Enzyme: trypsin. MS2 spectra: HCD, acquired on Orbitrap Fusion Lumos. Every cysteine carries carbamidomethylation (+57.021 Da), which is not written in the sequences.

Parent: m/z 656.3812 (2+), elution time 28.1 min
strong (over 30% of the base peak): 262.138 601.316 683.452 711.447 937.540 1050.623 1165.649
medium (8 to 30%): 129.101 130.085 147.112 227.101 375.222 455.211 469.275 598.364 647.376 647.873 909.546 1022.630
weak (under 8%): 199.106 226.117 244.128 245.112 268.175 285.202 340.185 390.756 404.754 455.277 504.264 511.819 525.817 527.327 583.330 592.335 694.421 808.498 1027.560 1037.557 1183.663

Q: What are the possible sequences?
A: KRIEAIPQ[Deamidated]IDK, almost certain

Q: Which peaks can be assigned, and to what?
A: 711.45 b6, 937.54 b8, 601.32 y5, 262.14 y2, 1165.65 b10, 1050.62 b9, 683.45 a6, 375.22 y3, 455.21 int PQ[Deamidated]ID, 147.11 y1, 469.28 b8++, 227.10 int PQ[Deamidated], 1022.63 a9, 598.36 b5, 647.87 p-NH3++, 909.55 a8, 647.38 p-H2O++, 129.10 y1-H2O, 130.09 y1-NH3, 340.19 int IPQ[Deamidated], 527.33 b4, 244.13 y2-H2O, 1183.66 y10, 694.42 b6-NH3, 583.33 b10++, 525.82 b9++, 1027.56 y9, 592.34 y10++, 404.75 b7++, 268.18 b2-NH3, 504.26 y4, 285.20 b2, 245.11 y2-NH3, 199.11 int PQ[Deamidated]-CO, 808.50 b7

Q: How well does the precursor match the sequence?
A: From the calculated m/z, 656.3852, an error of -6.1 ppm follows.

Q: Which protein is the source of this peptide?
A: Glutathione S-transferase class-mu 26 kDa isozyme (P08515, Schistosoma japonicum), residues 181 to 191.